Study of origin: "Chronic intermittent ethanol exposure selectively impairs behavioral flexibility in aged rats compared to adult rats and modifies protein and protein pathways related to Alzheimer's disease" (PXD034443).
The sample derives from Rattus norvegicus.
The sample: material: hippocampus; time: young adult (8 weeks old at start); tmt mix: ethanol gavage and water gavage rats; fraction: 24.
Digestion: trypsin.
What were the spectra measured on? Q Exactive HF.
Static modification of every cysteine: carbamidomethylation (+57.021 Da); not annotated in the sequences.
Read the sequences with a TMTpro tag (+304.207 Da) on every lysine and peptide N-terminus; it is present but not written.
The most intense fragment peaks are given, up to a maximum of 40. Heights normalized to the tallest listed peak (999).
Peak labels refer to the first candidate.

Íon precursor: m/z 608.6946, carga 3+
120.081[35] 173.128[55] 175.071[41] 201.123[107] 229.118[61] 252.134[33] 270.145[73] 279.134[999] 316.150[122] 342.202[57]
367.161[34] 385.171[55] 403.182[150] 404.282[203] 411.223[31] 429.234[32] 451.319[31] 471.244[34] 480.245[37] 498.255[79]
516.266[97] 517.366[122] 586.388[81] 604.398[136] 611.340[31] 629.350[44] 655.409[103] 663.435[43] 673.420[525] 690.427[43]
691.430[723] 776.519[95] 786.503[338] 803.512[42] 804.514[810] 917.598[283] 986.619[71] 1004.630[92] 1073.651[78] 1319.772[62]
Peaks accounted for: y2 +PY = 279.13; b1 +V = 404.28; b2 +L = 517.37; b3 +S = 604.40; b4 +S = 691.43; b5 +I = 804.51; b6 +I = 917.60; b7 +S = 1004.63; b10 +SLD = 1319.77; b3-H2O = 586.39; b4-H2O = 673.42; b5-H2O = 786.50; b7-H2O = 986.62; b8-H2O = 1073.65; a4 = 663.44; a5 = 776.52; internal LS-CO = 173.13; internal SS = 175.07; internal LS = 201.12; internal LD = 229.12; internal SLD = 316.15; internal LDL = 342.20; internal SSLD = 403.18; internal SLDL = 429.23
Peptide call: VLSSIISSLDLLPY, probability 0.99
Modified residues: only the fixed ones | Monoisotopic mass: 1823.0617 Da | Precursor error: +0.2 ppm | Cleavages seen: 9 of 13 | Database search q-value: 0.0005 | Protein: IQ motif containing GTPase activating protein 2 (Iqgap2, A0A8I6AM38) | Organism: Rattus norvegicus | Precursor neutral mass: 1823.062 Da | Specificity: one end was not made by the enzyme | Order not fixed by the main ion series: S8-D10, P13-Y14